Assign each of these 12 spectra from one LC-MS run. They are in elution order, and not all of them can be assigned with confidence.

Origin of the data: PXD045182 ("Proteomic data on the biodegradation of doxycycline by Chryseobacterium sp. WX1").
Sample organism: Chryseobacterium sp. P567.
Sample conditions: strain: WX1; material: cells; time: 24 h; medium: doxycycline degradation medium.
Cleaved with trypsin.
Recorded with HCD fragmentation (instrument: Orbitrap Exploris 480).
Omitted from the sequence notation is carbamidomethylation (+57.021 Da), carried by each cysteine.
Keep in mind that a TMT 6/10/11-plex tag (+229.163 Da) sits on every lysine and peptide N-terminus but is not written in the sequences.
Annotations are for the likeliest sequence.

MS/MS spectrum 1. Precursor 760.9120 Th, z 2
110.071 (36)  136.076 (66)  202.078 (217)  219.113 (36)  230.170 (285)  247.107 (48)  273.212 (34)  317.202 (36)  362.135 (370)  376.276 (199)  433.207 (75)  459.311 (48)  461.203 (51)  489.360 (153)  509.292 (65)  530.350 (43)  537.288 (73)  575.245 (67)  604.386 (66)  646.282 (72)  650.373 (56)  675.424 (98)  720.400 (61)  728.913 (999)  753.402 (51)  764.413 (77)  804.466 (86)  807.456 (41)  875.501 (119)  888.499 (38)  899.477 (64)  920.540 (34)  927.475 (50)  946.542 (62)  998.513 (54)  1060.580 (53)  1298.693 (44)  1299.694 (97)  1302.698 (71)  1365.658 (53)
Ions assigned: {"376.276": "y1 +K", "317.202": "b1 +S", "537.288": "b3 +GY", "650.373": "b4 +L", "764.413": "b5 +N", "927.475": "b6 +Y", "998.513": "b7 +A", "459.311": "y2-CH4SO", "530.350": "y3-CH4SO", "807.456": "y5-CH4SO", "920.540": "y6-CH4SO", "509.292": "a3", "899.477": "a6", "728.913": "parent-CH4SO++", "136.076": "immonium Y", "230.170": "cleaved tag"}
Top hit: SGYLNYAM(+15.99)K, probability 99%
Formula: C63[13C]8H111N13[15N]2O19S
Calculated monoisotopic mass: 1519.8110 Da
Observed mass: 1519.809 Da

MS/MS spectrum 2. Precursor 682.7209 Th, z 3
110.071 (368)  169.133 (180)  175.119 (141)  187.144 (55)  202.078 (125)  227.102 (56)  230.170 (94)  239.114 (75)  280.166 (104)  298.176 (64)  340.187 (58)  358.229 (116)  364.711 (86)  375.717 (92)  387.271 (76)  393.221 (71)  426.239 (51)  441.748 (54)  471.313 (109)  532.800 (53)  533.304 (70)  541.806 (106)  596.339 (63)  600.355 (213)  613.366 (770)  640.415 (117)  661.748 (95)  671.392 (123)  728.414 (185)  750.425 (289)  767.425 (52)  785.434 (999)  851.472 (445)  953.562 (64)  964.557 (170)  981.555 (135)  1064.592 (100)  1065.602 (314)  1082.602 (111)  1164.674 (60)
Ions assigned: {"175.119": "y1 +R", "387.271": "y3 +IV", "613.366": "y5 +PE", "750.425": "y6 +H", "375.717": "y6++", "851.472": "y7 +T", "426.239": "y7++", "964.557": "y8 +I", "1065.602": "y9 +T", "533.304": "y9++", "1164.674": "y10 +V", "358.229": "b1 +Q", "471.313": "b2 +I", "600.355": "b3 +E", "671.392": "b4 +A", "728.414": "b5 +G", "785.434": "b6 +G", "981.555": "b8 +PV", "1082.602": "b9 +T", "596.339": "y5-NH3", "767.425": "b6-H2O", "1064.592": "b9-H2O", "953.562": "a8", "227.102": "internal PE", "239.114": "internal TH", "280.166": "internal PVT-H2O", "298.176": "internal PVT", "340.187": "internal PEI", "110.071": "immonium H", "230.170": "cleaved tag"}
Top hit: QIEAGGPVTITHPEIVR, probability 99%
Formula: C88[13C]4H153N24[15N]O27
Calculated monoisotopic mass: 2045.1472 Da
Observed mass: 2045.141 Da

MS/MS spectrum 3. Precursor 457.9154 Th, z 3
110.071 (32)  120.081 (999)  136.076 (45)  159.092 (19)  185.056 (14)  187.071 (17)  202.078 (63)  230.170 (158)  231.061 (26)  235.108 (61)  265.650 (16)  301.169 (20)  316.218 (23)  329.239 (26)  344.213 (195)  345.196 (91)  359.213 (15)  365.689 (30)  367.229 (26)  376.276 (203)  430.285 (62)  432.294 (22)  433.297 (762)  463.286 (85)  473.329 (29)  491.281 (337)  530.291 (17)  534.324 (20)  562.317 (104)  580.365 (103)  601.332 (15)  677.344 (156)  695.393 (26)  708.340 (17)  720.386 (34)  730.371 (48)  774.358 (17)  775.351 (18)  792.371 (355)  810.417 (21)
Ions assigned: {"376.276": "y1 +K", "433.297": "y2 +G", "580.365": "y3 +F", "695.393": "y4 +D", "810.417": "y5 +D", "344.213": "b1 +N", "491.281": "b2 +F", "562.317": "b3 +A", "677.344": "b4 +D", "792.371": "b5 +D", "774.358": "b5-H2O", "775.351": "b5-NH3", "316.218": "a1", "463.286": "a2", "534.324": "a3", "187.071": "internal AD", "231.061": "internal DD", "120.081": "immonium F", "230.170": "cleaved tag"}
Top hit: NFADDFGK, probability 99%
Formula: C57[13C]8H96N12[15N]2O18
Calculated monoisotopic mass: 1370.7236 Da
Observed mass: 1370.724 Da

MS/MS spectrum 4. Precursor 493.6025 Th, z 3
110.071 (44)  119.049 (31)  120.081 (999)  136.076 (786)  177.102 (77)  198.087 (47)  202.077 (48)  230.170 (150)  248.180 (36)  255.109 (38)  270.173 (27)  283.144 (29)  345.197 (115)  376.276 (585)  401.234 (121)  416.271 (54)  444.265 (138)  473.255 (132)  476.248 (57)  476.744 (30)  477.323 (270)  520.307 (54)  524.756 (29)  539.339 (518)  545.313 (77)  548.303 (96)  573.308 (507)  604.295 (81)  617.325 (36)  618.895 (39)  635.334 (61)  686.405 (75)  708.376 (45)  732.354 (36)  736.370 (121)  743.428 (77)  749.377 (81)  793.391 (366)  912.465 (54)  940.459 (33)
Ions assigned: {"376.276": "y1 +K", "539.339": "y2 +Y", "270.173": "y2++", "686.405": "y3 +F", "743.428": "y4 +G", "345.197": "b1 +D", "444.265": "b2 +V", "573.308": "b3 +E", "736.370": "b4 +Y", "793.391": "b5 +G", "940.459": "b6 +F", "416.271": "a2", "545.313": "a3", "708.376": "a4", "912.465": "a6", "120.081": "immonium F", "136.076": "immonium Y", "230.170": "cleaved tag"}
Top hit: DVEYGFYK, probability 99%
Formula: C65[13C]8H105N11[15N]2O19
Calculated monoisotopic mass: 1477.7859 Da
Observed mass: 1477.786 Da

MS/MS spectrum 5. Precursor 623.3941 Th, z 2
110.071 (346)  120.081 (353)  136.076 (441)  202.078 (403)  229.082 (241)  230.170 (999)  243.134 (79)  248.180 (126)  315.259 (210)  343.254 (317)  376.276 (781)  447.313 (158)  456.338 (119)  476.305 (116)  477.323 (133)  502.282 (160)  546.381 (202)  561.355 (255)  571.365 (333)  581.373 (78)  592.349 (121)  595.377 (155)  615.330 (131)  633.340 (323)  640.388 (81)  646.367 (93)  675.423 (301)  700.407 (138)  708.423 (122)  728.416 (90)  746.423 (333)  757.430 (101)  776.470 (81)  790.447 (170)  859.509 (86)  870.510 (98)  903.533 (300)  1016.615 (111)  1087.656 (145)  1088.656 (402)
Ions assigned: {"376.276": "y1 +K", "546.381": "y3 +GL", "675.423": "y4 +E", "790.447": "y5 +D", "903.533": "y6 +I", "343.254": "b1 +L", "456.338": "b2 +I", "571.365": "b3 +D", "700.407": "b4 +E", "757.430": "b5 +G", "870.510": "b6 +L", "315.259": "a1", "230.170": "cleaved tag"}
Top hit: LIDEGLK, probability 45% or LLDEGLK, probability 45% or LLDEAVK, probability 10%
Observed mass: 1244.774 Da

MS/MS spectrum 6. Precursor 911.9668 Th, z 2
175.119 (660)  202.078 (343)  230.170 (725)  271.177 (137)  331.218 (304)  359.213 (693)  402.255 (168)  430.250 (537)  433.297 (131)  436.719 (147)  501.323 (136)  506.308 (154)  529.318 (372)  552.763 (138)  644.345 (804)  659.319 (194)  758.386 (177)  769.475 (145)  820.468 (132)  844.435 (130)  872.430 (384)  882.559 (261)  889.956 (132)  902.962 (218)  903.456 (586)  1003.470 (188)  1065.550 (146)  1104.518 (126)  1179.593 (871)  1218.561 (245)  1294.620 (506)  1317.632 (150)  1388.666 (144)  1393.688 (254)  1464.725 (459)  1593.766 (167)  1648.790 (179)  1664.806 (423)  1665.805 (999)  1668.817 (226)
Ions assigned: {"175.119": "y1 +R", "506.308": "y4 +AFL", "820.468": "y7 +TNV", "1065.550": "y9 +NM", "1179.593": "y10 +N", "1294.620": "y11 +D", "1393.688": "y12 +V", "1464.725": "y13 +A", "359.213": "b1 +E", "430.250": "b2 +A", "529.318": "b3 +V", "644.345": "b4 +D", "758.386": "b5 +N", "872.430": "b6 +N", "1003.470": "b7 +M", "1104.518": "b8 +T", "1218.561": "b9 +N", "1317.632": "b10 +V", "1388.666": "b11 +A", "271.177": "y2-NH3", "331.218": "a1", "402.255": "a2", "501.323": "a3", "844.435": "a6", "902.962": "parent-H2O++", "903.456": "parent-NH3++", "230.170": "cleaved tag"}
Top hit: EAVDNNMTNVAFLR, probability 99%
Formula: C75[13C]4H128N21[15N]O25S
Calculated monoisotopic mass: 1821.9246 Da
Observed mass: 1821.919 Da

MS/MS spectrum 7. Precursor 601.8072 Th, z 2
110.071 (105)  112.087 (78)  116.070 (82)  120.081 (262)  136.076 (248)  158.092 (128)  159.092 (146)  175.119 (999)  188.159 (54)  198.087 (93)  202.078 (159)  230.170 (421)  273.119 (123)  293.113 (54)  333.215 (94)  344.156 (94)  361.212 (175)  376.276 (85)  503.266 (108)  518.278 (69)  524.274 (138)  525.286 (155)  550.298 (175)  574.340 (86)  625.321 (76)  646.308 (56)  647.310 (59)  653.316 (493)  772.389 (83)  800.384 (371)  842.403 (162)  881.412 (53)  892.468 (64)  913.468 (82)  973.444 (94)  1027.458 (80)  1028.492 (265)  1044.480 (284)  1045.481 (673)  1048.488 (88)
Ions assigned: {"175.119": "y1 +R", "550.298": "y4 +FLD", "842.403": "y6 +YE", "361.212": "b1 +M", "524.274": "b2 +Y", "653.316": "b3 +E", "800.384": "b4 +F", "913.468": "b5 +L", "1028.492": "b6 +D", "158.092": "y1-NH3", "273.119": "y2-NH3", "333.215": "a1", "625.321": "a3", "772.389": "a4", "293.113": "internal YE", "112.087": "immonium R-NH3", "120.081": "immonium F", "136.076": "immonium Y", "230.170": "cleaved tag"}
Top hit: MYEFLDR, probability 99%
Formula: C52[13C]4H84N11[15N]O15S
Calculated monoisotopic mass: 1201.6004 Da
Observed mass: 1201.600 Da

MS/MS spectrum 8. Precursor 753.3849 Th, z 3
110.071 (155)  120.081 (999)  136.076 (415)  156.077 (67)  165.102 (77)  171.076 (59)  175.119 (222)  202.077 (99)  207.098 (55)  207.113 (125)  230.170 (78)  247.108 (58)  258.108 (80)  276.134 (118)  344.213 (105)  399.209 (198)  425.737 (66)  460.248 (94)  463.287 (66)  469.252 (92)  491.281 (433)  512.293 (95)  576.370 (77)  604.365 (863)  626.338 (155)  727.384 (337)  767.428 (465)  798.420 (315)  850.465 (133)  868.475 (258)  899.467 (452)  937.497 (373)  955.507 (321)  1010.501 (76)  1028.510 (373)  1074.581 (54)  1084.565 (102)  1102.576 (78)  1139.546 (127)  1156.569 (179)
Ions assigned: {"175.119": "y1 +R", "399.209": "y3 +SH", "512.293": "y4 +I", "626.338": "y5 +N", "727.384": "y6 +T", "798.420": "y7 +A", "899.467": "y8 +T", "1028.510": "y9 +E", "1156.569": "y10 +Q", "344.213": "b1 +N", "491.281": "b2 +F", "604.365": "b3 +I", "767.428": "b4 +Y", "868.475": "b5 +T", "955.507": "b6 +S", "1102.576": "b7 +F", "1010.501": "y9-H2O", "1139.546": "y10-NH3", "850.465": "b5-H2O", "937.497": "b6-H2O", "1084.565": "b7-H2O", "463.287": "a2", "576.370": "a3", "1074.581": "a7", "258.108": "internal QE", "276.134": "internal FQ", "110.071": "immonium H", "120.081": "immonium F", "136.076": "immonium Y", "230.170": "cleaved tag"}
Top hit: NFIYTSFQETATNISHR, probability 99%
Formula: C98[13C]4H153N26[15N]O31
Calculated monoisotopic mass: 2257.1330 Da
Observed mass: 2257.133 Da

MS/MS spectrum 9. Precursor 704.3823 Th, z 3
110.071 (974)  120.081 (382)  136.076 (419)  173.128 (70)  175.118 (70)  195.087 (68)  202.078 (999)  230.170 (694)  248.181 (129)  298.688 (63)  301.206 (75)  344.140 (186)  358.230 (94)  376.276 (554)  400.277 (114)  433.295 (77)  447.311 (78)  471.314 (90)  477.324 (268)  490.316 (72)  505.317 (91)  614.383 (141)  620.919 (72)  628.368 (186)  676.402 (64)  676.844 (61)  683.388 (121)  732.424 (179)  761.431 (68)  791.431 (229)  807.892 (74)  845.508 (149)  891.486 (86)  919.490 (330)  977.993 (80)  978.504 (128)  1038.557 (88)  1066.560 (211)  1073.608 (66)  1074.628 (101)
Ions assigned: {"376.276": "y1 +K", "477.324": "y2 +T", "614.383": "y3 +H", "891.486": "y5 +NY", "358.230": "b1 +Q", "471.314": "b2 +L", "732.424": "b5 +GFG", "845.508": "b6 +L", "298.688": "y3-H2O++", "110.071": "immonium H", "120.081": "immonium F", "136.076": "immonium Y", "230.170": "cleaved tag"}
Top hit: QLGFGLLDM(+15.99)NYHTK, probability 99%
Formula: C90[13C]8H153N21[15N]2O26S
Calculated monoisotopic mass: 2110.1287 Da
Observed mass: 2110.125 Da

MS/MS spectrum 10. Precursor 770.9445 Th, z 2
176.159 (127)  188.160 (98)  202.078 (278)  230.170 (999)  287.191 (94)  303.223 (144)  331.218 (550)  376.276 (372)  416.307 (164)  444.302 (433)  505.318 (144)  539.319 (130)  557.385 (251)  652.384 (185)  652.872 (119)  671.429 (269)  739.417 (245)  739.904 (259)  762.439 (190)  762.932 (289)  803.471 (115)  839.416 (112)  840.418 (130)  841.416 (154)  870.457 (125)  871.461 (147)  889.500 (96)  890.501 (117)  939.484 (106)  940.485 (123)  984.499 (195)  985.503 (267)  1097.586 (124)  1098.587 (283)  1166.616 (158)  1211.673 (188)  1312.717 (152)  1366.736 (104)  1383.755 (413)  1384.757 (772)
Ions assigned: {"376.276": "y1 +K", "505.318": "y2 +E", "652.384": "y3 +F", "739.417": "y4 +S", "870.457": "y5 +M", "984.499": "y6 +N", "1097.586": "y7 +L", "331.218": "b1 +T", "444.302": "b2 +I", "557.385": "b3 +L", "671.429": "b4 +N", "889.500": "b6 +MS", "303.223": "a1", "416.307": "a2", "230.170": "cleaved tag"}
Top hit: TILNMSFEK, probability 99%
Formula: C64[13C]8H119N13[15N]2O19S
Calculated monoisotopic mass: 1539.8736 Da
Observed mass: 1539.874 Da

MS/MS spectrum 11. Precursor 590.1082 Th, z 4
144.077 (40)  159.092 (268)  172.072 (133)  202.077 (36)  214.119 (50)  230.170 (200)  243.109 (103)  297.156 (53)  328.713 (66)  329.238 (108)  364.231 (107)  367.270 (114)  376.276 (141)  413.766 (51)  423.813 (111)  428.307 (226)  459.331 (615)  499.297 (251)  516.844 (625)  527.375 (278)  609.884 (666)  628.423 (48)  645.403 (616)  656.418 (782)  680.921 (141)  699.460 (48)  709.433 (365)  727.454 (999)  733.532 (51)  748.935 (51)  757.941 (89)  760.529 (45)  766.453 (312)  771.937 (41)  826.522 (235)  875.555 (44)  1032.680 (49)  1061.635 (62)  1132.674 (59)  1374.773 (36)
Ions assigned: {"376.276": "y1 +K", "733.532": "y2 +K", "367.270": "y2++", "423.813": "y3++ +L", "459.331": "y4++ +A", "1032.680": "y5 +D", "516.844": "y5++", "609.884": "y6++ +W", "645.403": "y7++ +A", "680.921": "y8++ +A", "709.433": "y9++ +G", "766.453": "y10++ +N", "329.238": "b1 +V", "428.307": "b2 +V", "527.375": "b3 +V", "656.418": "b4 +E", "727.454": "b5 +A", "826.522": "b6 +V", "757.941": "y10-NH3++", "628.423": "a4", "699.460": "a5", "144.077": "internal NG-CO", "172.072": "internal NG", "214.119": "internal VN", "243.109": "internal NGA", "159.092": "immonium W", "230.170": "cleaved tag"}
Top hit: VVVEAVNGAAWDALKK, probability 99%
Formula: C100[13C]12H184N23[15N]3O28
Calculated monoisotopic mass: 2356.4087 Da
Observed mass: 2356.404 Da

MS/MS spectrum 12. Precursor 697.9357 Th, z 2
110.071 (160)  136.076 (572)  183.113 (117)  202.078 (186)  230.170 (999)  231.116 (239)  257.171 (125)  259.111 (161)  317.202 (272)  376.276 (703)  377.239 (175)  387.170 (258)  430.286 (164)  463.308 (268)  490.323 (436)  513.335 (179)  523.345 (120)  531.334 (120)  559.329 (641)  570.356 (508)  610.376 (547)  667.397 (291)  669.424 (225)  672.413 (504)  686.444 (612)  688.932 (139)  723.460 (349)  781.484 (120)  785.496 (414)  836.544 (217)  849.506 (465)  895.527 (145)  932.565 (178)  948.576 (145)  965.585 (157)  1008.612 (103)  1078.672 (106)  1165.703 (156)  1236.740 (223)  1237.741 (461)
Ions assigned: {"376.276": "y1 +K", "463.308": "y2 +S", "610.376": "y3 +F", "723.460": "y4 +I", "836.544": "y5 +I", "965.585": "y6 +E", "1078.672": "y7 +L", "317.202": "b1 +S", "430.286": "b2 +L", "559.329": "b3 +E", "672.413": "b4 +I", "785.496": "b5 +I", "932.565": "b6 +F", "531.334": "a3", "688.932": "parent-H2O++", "230.170": "cleaved tag"}
Top hit: SLEIIFSK, probability 99%
Formula: C60[13C]8H113N11[15N]2O17
Calculated monoisotopic mass: 1393.8586 Da
Observed mass: 1393.857 Da